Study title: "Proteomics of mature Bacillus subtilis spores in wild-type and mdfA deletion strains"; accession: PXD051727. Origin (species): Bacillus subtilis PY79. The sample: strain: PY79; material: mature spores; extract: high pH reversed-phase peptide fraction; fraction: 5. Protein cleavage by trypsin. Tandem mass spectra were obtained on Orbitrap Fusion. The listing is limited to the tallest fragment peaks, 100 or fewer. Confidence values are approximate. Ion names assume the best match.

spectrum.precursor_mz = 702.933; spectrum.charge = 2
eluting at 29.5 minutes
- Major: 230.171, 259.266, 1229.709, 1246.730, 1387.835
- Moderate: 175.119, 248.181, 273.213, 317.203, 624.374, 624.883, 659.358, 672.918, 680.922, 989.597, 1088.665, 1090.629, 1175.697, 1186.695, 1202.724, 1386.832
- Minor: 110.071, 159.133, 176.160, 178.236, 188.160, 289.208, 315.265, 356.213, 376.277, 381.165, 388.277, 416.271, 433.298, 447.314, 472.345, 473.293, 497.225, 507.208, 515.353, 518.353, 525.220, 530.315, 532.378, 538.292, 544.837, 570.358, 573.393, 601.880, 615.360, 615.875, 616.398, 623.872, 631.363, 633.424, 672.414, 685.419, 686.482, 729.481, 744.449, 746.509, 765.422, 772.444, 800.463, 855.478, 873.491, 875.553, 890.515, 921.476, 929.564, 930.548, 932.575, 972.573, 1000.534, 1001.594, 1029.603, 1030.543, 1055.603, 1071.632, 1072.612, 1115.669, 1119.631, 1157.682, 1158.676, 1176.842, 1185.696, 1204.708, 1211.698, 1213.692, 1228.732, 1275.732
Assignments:
* 175.12 = y1
* 230.17 = whole tag
* 289.21 = a1
* 317.20 = b1
* 388.28 = a2
* 416.27 = b2
* 473.29 = b3
* 515.35 = y2-NH3
* 530.32 = b4
* 532.38 = y2
* 544.84 = y8++
* 615.88 = b8++
* 616.40 = y3-NH3
* 631.36 = a5
* 633.42 = y3
* 659.36 = b5
* 729.48 = y4-NH3
* 744.45 = a6
* 746.51 = y4
* 772.44 = b6
* 855.48 = b7-H2O
* 873.49 = b7
* 875.55 = y5
* 932.58 = y6
* 972.57 = y7-NH3
* 989.60 = y7
* 1071.63 = y8-NH3
* 1088.67 = y8
Assignment: [TMT6plex]-SVGGEITK[TMT6plex]R
Reliability: 0.99
Other contenders: -
PTMs: a TMT 6/10/11-plex tag on the N-terminus and a TMT 6/10/11-plex tag on K8 | Calculated monoisotopic mass: 1403.8502 Da | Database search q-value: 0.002 | Measured neutral mass: 1403.851 Da | Termini: one end was not made by the enzyme | Order taken from the database: none